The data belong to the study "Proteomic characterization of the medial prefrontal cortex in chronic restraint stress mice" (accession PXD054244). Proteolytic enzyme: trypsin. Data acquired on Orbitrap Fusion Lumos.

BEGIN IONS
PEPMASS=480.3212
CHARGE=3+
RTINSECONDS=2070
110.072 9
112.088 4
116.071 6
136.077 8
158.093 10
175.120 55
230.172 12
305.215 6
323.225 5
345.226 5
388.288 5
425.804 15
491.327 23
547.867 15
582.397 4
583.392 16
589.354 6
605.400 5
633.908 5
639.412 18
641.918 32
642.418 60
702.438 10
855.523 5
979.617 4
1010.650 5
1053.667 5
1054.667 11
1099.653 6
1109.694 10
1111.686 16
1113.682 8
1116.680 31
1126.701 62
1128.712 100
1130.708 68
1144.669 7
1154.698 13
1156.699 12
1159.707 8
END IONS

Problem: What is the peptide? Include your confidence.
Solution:
* (tmtpro)-K(tmtpro)LMLAVR (confidence 99%)

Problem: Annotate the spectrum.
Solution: y1 at 175.120; b3++ at 491.327; b5++ at 583.392; b2++ at 425.804; b4++ at 547.867; y1-NH3 at 158.093; y6 at 702.438; y5 at 589.354; whole tag at 305.215; y3 at 345.226; immonium R-NH3 at 112.088

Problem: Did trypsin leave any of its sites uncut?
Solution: Missed cleavage count: 1; located after K1.